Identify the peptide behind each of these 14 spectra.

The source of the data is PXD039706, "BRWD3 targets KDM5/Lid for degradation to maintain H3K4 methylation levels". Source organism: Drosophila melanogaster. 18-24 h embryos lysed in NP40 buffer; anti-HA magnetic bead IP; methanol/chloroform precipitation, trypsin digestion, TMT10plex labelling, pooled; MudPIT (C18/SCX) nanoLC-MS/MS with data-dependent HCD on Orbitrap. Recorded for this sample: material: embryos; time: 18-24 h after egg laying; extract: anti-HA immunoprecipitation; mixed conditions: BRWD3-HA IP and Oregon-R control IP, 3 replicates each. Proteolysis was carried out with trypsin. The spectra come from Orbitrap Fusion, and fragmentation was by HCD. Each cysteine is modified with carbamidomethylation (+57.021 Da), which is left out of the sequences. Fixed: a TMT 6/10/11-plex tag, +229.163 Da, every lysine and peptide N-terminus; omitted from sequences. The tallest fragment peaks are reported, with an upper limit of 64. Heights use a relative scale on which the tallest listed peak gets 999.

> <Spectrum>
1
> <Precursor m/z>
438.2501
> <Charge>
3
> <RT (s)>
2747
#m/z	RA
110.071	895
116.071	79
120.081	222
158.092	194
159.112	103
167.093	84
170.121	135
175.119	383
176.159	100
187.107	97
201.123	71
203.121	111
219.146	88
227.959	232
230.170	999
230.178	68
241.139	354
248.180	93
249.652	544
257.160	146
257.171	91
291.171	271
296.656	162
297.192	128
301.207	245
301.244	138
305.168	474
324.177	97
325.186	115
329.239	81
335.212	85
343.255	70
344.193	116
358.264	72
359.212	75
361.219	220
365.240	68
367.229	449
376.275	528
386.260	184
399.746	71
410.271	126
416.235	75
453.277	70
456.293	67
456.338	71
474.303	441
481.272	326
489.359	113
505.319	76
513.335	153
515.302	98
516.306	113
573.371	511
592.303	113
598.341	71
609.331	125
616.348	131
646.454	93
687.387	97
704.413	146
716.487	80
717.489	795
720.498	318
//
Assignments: 110.071 (immonium H) | 158.092 (y1-NH3) | 159.112 (int. SV-CO) | 175.119 (y1) | 187.107 (int. SV) | 201.123 (int. LS) | 230.170 (intact tag) | 241.139 (b2^2) | 257.160 (y2-NH3) | 296.656 (b3-NH3^2) | 305.168 (b3^2) | 344.193 (y3-NH3) | 361.219 (y3) | 367.229 (b1) | 453.277 (a2) | 456.293 (y4-H2O) | 474.303 (y4) | 481.272 (b2) | 573.371 (y5) | 592.303 (b3-NH3) | 609.331 (b3) | 687.387 (y6-NH3) | 704.413 (y6)
Rank 1: HNQMVLSVR
P(correct): 99%
Next best: none
Residues whose order the peaks leave open: S7-V8

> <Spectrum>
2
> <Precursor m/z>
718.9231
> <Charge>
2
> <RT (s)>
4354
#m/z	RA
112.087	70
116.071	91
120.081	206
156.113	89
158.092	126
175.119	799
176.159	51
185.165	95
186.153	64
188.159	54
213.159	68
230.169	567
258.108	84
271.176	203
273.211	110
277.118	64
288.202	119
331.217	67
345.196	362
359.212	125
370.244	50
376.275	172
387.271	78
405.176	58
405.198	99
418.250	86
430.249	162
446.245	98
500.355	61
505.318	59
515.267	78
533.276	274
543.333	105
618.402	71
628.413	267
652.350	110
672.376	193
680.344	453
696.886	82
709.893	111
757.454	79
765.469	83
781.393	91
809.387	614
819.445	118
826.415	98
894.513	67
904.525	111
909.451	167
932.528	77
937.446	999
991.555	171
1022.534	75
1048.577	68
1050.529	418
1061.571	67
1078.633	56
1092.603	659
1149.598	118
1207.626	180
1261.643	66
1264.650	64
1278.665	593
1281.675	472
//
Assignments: 120.081 (immonium F) | 230.169 (intact tag) | 331.217 (a1) | 359.212 (b1) | 376.275 (y1) | 430.249 (b2) | 505.318 (y2) | 543.333 (b3) | 618.402 (y3) | 672.376 (b4) | 765.469 (y4) | 819.445 (b5) | 894.513 (y5) | 932.528 (b6) | 1061.571 (b7) | 1078.633 (y7)
Rank 1: EAIEFLEK
P(correct): 85%
Next best: none
Residues whose order the peaks leave open: none

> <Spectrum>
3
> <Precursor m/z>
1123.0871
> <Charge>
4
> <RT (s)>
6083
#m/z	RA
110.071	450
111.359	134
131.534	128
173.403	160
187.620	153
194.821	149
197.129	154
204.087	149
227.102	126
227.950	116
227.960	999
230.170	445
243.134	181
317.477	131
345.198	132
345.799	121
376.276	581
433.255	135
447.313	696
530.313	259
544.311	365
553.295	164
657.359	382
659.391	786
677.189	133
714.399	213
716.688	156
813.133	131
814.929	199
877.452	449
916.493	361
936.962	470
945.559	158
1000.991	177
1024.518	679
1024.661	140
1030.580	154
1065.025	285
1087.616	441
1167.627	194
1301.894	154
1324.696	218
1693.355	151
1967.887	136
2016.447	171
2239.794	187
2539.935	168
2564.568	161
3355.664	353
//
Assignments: 110.071 (immonium H) | 227.102 (int. PE) | 230.170 (intact tag) | 243.134 (int. EL) | 345.198 (b1) | 376.276 (y1) | 447.313 (y2) | 544.311 (b5^2) | 657.359 (b7^2) | 659.391 (y4) | 814.929 (b10^2) | 916.493 (y6) | 936.962 (b12^2) | 1000.991 (b13^2) | 1065.025 (b14^2) | 1087.616 (b5) | 1693.355 (y27-NH3^2)
Rank 1: DKEQQPELSDEDQQLQEELELLVQHLQEPDAK
P(correct): 90%
Next best: none
Residues whose order the peaks leave open: K2-Q5, P6-E7, L8-D10, E11-D12, L15-L26, Q27-E28, P29-D30

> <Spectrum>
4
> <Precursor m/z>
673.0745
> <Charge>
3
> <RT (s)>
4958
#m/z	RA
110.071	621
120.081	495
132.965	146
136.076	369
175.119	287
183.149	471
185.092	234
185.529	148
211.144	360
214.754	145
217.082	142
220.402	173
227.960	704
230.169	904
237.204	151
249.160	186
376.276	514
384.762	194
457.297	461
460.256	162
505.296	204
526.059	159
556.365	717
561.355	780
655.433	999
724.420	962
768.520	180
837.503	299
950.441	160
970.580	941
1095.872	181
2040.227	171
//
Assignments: 136.076 (immonium Y) | 183.149 (int. PL-CO) | 211.144 (int. PL) | 230.169 (intact tag) | 376.276 (y1) | 457.297 (b3) | 556.365 (b4) | 561.355 (y3) | 655.433 (b5) | 724.420 (y4) | 768.520 (b6) | 837.503 (y5) | 970.580 (b8)
Rank 1: AGVVVLSDPLLYGQK
P(correct): 99%
Next best: none
Residues whose order the peaks leave open: A1-V3, S7-D8, P9-L10, G13-Q14

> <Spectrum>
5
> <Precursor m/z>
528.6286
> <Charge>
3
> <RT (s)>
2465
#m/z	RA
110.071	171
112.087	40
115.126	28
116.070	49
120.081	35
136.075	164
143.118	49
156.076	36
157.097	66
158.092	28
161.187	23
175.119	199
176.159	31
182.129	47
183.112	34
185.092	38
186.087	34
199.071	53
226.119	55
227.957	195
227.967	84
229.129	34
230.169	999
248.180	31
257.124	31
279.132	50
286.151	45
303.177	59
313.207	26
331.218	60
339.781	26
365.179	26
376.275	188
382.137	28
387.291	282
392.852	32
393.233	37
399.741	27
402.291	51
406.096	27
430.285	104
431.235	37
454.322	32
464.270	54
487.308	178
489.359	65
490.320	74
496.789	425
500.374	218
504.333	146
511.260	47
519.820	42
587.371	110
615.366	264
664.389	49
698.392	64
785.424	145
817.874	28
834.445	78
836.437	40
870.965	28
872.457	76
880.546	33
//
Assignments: 112.087 (immonium R-NH3) | 158.092 (y1-NH3) | 175.119 (y1) | 230.169 (intact tag) | 286.151 (y2-NH3) | 303.177 (y2) | 331.218 (b1) | 402.291 (a2) | 430.285 (b2) | 431.235 (y3) | 487.308 (b3) | 511.260 (y4-NH3) | 587.371 (a4) | 615.366 (b4) | 698.392 (y6) | 785.424 (y7) | 872.457 (y8)
Rank 1: TVGQPSSGLPQQR
P(correct): 99%
Next best: none
Residues whose order the peaks leave open: G8-P10

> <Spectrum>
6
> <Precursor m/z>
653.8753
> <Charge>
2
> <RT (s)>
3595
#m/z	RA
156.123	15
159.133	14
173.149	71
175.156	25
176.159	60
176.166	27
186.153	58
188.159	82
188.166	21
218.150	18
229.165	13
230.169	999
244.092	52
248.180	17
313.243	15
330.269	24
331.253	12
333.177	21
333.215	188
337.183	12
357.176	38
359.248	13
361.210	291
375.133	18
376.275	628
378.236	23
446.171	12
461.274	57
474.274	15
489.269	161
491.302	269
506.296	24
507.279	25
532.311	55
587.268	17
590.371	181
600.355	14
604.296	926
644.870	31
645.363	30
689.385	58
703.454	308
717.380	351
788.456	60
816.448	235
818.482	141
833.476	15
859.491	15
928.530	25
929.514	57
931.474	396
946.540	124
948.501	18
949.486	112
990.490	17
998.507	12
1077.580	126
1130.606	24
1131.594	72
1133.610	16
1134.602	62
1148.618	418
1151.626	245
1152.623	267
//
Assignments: 230.169 (intact tag) | 244.092 (int. QD) | 333.215 (a1) | 357.176 (int. QDL) | 359.248 (y1-NH3) | 361.210 (b1) | 376.275 (y1) | 461.274 (a2) | 474.274 (y2-NH3) | 489.269 (b2) | 491.302 (y2) | 587.268 (b3-NH3) | 590.371 (y3) | 604.296 (b3) | 644.870 (precursor-H2O^2) | 645.363 (precursor-NH3^2) | 689.385 (a4) | 703.454 (y4) | 717.380 (b4) | 788.456 (a5) | 816.448 (b5) | 818.482 (y5) | 928.530 (y6-H2O) | 929.514 (y6-NH3) | 931.474 (b6) | 946.540 (y6)
Rank 1: MQDLVDK
P(correct): 99%
Next best: none
Residues whose order the peaks leave open: none

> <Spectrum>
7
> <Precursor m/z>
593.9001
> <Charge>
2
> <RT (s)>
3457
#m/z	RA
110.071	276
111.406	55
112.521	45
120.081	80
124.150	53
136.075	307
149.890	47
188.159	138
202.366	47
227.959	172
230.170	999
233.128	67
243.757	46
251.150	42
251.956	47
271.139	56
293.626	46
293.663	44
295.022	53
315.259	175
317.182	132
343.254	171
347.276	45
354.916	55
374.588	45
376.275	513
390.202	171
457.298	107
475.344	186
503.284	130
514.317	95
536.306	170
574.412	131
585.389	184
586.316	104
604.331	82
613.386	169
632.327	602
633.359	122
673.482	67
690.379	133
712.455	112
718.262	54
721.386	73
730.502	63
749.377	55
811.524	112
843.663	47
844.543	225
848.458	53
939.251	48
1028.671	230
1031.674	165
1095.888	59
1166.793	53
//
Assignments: 230.170 (intact tag) | 271.139 (int. NGV) | 315.259 (a1) | 343.254 (b1) | 376.275 (y1) | 457.298 (b2) | 475.344 (y2) | 514.317 (b3) | 574.412 (y3) | 585.389 (precursor-NH3^2) | 613.386 (b4) | 673.482 (y4) | 712.455 (b5) | 730.502 (y5) | 811.524 (b6) | 844.543 (y6)
Rank 1: LNGVVVK
P(correct): 99%
Next best: none
Residues whose order the peaks leave open: none

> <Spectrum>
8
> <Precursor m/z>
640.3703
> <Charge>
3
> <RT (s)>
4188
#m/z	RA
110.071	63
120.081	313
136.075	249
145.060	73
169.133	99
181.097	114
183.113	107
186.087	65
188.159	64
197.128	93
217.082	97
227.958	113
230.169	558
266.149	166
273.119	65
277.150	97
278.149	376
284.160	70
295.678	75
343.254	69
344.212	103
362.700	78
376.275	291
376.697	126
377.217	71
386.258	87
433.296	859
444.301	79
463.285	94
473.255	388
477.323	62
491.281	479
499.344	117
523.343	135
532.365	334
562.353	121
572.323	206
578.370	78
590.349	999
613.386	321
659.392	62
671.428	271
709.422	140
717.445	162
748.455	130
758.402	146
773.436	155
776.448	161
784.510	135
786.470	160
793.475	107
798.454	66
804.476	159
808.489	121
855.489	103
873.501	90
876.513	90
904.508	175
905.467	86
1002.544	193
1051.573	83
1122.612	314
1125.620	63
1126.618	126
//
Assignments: 120.081 (immonium F) | 230.169 (intact tag) | 266.149 (int. PVS-H2O) | 273.119 (int. SGQ) | 284.160 (int. PVS) | 344.212 (b1) | 376.275 (y1) | 433.296 (y2) | 463.285 (a2) | 491.281 (b2) | 532.365 (y3) | 562.353 (a3) | 590.349 (b3) | 717.445 (y5) | 786.470 (b5) | 804.476 (y6) | 855.489 (b6-H2O) | 873.501 (b6) | 1002.544 (b7)
Rank 1: NFVPVSELSGQVGK
P(correct): 99%
Next best: none
Residues whose order the peaks leave open: P4-V5, G10-Q11

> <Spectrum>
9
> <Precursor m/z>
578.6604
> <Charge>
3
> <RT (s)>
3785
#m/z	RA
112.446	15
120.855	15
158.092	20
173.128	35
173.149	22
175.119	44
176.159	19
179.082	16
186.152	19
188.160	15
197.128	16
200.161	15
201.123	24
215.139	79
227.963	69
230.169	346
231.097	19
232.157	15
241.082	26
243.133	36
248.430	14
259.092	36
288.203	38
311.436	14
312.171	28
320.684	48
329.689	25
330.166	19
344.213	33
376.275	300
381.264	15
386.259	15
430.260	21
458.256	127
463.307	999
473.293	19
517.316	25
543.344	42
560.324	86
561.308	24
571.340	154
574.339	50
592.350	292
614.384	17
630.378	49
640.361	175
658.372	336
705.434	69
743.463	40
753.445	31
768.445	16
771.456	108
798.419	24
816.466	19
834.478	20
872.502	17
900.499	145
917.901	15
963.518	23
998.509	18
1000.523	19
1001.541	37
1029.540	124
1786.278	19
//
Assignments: 173.128 (int. LS-CO) | 201.123 (int. LS) | 215.139 (int. IE-CO) | 230.169 (intact tag) | 231.097 (int. EE-CO) | 232.157 (y2^2) | 241.082 (int. EE-H2O) | 243.133 (int. IE) | 259.092 (int. EE) | 330.166 (int. SIE) | 344.213 (b1) | 376.275 (y1) | 430.260 (a2) | 458.256 (b2) | 463.307 (y2) | 543.344 (a3) | 571.340 (b3) | 574.339 (y3-H2O) | 592.350 (y3) | 630.378 (a4) | 640.361 (b4-H2O) | 658.372 (b4) | 705.434 (y4) | 743.463 (a5) | 753.445 (b5-H2O) | 771.456 (b5) | 816.466 (y5-H2O) | 834.478 (y5) | 872.502 (a6) | 900.499 (b6) | 963.518 (y6) | 1001.541 (a7) | 1029.540 (b7)
Rank 1: NNLSIEEIESK
P(correct): 99%
Next best: none
Residues whose order the peaks leave open: none

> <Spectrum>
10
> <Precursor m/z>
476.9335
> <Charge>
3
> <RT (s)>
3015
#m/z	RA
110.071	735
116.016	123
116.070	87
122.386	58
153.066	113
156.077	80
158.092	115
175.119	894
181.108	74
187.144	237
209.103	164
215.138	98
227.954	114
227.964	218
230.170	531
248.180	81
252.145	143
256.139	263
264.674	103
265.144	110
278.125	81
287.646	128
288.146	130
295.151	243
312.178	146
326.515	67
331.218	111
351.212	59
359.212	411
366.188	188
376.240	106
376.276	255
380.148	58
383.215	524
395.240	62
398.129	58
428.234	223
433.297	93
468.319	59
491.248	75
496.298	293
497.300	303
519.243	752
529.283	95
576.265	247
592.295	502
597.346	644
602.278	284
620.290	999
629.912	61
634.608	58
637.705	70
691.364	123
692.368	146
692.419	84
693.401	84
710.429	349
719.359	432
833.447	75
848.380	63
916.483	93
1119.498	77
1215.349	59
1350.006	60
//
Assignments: 110.071 (immonium H) | 158.092 (y1-NH3) | 175.119 (y1) | 181.108 (int. AH-CO) | 187.144 (int. LT-CO) | 209.103 (int. AH) | 215.138 (int. LT) | 230.170 (intact tag) | 295.151 (y2-NH3) | 312.178 (y2) | 331.218 (a1) | 359.212 (b1) | 366.188 (y3-NH3) | 383.215 (y3) | 491.248 (a2) | 496.298 (y4) | 519.243 (b2) | 592.295 (a3) | 597.346 (y5) | 602.278 (b3-H2O) | 620.290 (b3) | 691.364 (a4) | 692.419 (y6-H2O) | 693.401 (y6-NH3) | 710.429 (y6) | 719.359 (b4)
Rank 1: ECTVLTIAHR
P(correct): 99%
Next best: none
Residues whose order the peaks leave open: none

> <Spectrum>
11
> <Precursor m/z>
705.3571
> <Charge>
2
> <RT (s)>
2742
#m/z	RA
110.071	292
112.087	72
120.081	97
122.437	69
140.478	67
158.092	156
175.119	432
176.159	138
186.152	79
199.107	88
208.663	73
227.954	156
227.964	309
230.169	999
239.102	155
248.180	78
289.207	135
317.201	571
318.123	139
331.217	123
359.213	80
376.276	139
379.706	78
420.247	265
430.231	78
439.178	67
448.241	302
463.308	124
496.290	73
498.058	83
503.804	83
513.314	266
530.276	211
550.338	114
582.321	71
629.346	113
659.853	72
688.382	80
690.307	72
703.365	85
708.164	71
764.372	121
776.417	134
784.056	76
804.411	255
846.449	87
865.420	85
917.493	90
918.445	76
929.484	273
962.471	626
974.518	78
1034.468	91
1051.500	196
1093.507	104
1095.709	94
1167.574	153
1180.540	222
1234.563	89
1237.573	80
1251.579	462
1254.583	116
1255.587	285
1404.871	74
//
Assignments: 112.087 (immonium R-NH3) | 158.092 (y1-NH3) | 175.119 (y1) | 230.169 (intact tag) | 289.207 (a1) | 317.201 (b1) | 318.123 (y2-NH3) | 420.247 (a2) | 430.231 (b2-H2O) | 448.241 (b2) | 703.365 (b5) | 764.372 (y7) | 776.417 (a6) | 804.411 (b6) | 865.420 (y8) | 917.493 (b7) | 962.471 (y9) | 974.518 (b8) | 1093.507 (y10)
Rank 1: SMPTGTIGTCR
P(correct): 99%
Next best: none
Residues whose order the peaks leave open: T9-C10

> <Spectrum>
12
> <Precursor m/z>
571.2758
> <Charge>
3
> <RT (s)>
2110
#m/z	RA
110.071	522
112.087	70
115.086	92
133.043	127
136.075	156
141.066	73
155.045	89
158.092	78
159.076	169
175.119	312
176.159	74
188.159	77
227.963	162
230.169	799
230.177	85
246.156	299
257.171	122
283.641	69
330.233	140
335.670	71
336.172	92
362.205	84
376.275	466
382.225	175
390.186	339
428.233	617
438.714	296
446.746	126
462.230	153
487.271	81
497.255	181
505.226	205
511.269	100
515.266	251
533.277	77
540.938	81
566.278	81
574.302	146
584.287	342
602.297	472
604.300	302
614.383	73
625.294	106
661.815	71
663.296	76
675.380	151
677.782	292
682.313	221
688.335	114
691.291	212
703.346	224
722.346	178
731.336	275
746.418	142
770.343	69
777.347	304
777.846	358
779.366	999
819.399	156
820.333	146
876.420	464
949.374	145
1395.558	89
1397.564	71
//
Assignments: 112.087 (immonium R-NH3) | 133.043 (immonium C(cam)) | 230.169 (intact tag) | 362.205 (a1) | 376.275 (y1) | 382.225 (y4^2) | 446.746 (y5^2) | 505.226 (b2) | 511.269 (y6^2) | 604.300 (y8^2) | 661.815 (y9^2) | 663.296 (a4) | 675.380 (y3-NH3) | 691.291 (b4) | 746.418 (y4-NH3) | 820.333 (b5) | 949.374 (b6)
Rank 1: CDGEEEACRK
P(correct): 99%
Next best: none
Residues whose order the peaks leave open: G3-E4, A7-R9

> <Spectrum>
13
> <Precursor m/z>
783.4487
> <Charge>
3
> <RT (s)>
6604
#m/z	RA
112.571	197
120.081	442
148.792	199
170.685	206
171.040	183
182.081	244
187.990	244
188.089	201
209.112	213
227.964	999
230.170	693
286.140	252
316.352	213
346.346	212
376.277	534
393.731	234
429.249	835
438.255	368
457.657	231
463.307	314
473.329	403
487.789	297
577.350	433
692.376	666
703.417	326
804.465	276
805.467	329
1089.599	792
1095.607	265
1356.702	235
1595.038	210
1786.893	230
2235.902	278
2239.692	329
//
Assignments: 230.170 (intact tag) | 286.140 (int. AVD) | 376.277 (y1) | 463.307 (y2) | 577.350 (y3) | 692.376 (y4) | 703.417 (b5) | 804.465 (b6) | 805.467 (y5) | 1089.599 (b9)
Rank 1: TTLSATAVDLIEVLDNSK
P(correct): 90%
Next best: none
Residues whose order the peaks leave open: T1-A5, A7-D9, L10-V13

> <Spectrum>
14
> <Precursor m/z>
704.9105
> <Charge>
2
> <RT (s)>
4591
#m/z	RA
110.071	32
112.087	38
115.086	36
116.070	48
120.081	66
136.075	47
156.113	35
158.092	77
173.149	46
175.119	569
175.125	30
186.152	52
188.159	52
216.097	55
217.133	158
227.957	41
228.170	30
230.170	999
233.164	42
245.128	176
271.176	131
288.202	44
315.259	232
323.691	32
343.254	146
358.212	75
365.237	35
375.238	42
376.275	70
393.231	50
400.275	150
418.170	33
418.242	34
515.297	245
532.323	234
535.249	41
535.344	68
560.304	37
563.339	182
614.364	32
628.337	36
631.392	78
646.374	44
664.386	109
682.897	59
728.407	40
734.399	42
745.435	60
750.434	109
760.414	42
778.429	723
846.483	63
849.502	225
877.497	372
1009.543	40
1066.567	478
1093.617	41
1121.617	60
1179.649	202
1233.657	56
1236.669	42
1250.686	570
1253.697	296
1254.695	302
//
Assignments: 112.087 (immonium R-NH3) | 120.081 (immonium F) | 136.075 (immonium Y) | 158.092 (y1-NH3) | 175.119 (y1) | 216.097 (int. TN) | 217.133 (int. PF-CO) | 230.170 (intact tag) | 245.128 (int. PF) | 271.176 (y2-NH3) | 288.202 (y2) | 315.259 (a1) | 343.254 (b1) | 358.212 (int. PFL) | 400.275 (b2) | 418.242 (y3-NH3) | 515.297 (y4-NH3) | 532.323 (y4) | 535.344 (a3) | 563.339 (b3) | 614.364 (y5-NH3) | 631.392 (y5) | 646.374 (b4-H2O) | 664.386 (b4) | 728.407 (y6-NH3) | 745.435 (y6) | 750.434 (a5) | 760.414 (b5-H2O) | 778.429 (b5) | 846.483 (y7) | 849.502 (a6) | 877.497 (b6) | 1009.543 (y8) | 1066.567 (y9) | 1093.617 (a8) | 1121.617 (b8)
Rank 1: IGYTNVPFLR
P(correct): 99%
Next best: none
Residues whose order the peaks leave open: P7-F8